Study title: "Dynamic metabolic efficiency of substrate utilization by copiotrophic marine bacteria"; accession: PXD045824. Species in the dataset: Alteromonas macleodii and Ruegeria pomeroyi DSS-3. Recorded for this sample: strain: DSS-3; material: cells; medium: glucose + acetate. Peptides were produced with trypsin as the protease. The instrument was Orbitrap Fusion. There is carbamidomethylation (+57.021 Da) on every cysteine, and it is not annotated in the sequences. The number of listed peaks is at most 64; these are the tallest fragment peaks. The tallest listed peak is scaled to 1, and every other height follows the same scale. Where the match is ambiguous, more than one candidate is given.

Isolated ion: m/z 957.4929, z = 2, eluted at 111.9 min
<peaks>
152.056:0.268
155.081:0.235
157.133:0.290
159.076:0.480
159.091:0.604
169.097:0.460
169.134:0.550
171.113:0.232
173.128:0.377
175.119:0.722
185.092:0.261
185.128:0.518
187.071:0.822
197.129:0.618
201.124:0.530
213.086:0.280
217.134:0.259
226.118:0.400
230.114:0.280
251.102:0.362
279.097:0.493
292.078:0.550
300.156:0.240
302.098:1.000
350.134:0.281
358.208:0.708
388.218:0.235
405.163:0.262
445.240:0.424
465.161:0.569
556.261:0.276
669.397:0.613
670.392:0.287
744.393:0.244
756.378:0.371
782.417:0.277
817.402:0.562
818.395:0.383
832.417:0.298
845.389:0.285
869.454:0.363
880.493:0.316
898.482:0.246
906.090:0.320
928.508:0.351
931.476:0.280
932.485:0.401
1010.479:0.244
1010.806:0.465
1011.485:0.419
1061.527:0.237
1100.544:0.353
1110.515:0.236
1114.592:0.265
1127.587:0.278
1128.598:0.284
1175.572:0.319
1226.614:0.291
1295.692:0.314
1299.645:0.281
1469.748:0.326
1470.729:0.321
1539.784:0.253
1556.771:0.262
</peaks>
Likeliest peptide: ESDRVIEVLEEVASPNK (prob. 0.90)
Modifications: none | Elemental formula: C81H136N22O31 | Calculated mass: 1912.9742 Da | Share of listed intensity explained: 9% | Bond coverage: 4 of 16 | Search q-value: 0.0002 | Protein's organism: Ruegeria pomeroyi | Neutral mass: 1912.971 Da | Stretches of unproven order: E1-E10, V12-A13, P15-K17
Peak labels:
<peaks>
152.056:0.268 unassigned
155.081:0.235 unassigned
157.133:0.290 unassigned
159.076:0.480 unassigned
159.091:0.604 unassigned
169.097:0.460 unassigned
169.134:0.550 unassigned
171.113:0.232 unassigned
173.128:0.377 unassigned
175.119:0.722 unassigned
185.092:0.261 unassigned
185.128:0.518 unassigned
187.071:0.822 unassigned
197.129:0.618 unassigned
201.124:0.530 unassigned
213.086:0.280 unassigned
217.134:0.259 unassigned
226.118:0.400 unassigned
230.114:0.280 unassigned
251.102:0.362 unassigned
279.097:0.493 unassigned
292.078:0.550 unassigned
300.156:0.240 unassigned
302.098:1.000 unassigned
350.134:0.281 unassigned
358.208:0.708 y3
388.218:0.235 unassigned
405.163:0.262 unassigned
445.240:0.424 y4
465.161:0.569 unassigned
556.261:0.276 unassigned
669.397:0.613 unassigned
670.392:0.287 unassigned
744.393:0.244 y7
756.378:0.371 unassigned
782.417:0.277 unassigned
817.402:0.562 unassigned
818.395:0.383 unassigned
832.417:0.298 unassigned
845.389:0.285 unassigned
869.454:0.363 unassigned
880.493:0.316 unassigned
898.482:0.246 unassigned
906.090:0.320 unassigned
928.508:0.351 unassigned
931.476:0.280 unassigned
932.485:0.401 unassigned
1010.479:0.244 unassigned
1010.806:0.465 unassigned
1011.485:0.419 unassigned
1061.527:0.237 unassigned
1100.544:0.353 unassigned
1110.515:0.236 unassigned
1114.592:0.265 unassigned
1127.587:0.278 unassigned
1128.598:0.284 unassigned
1175.572:0.319 unassigned
1226.614:0.291 unassigned
1295.692:0.314 unassigned
1299.645:0.281 b11
1469.748:0.326 b13
1470.729:0.321 unassigned
1539.784:0.253 unassigned
1556.771:0.262 b14
</peaks>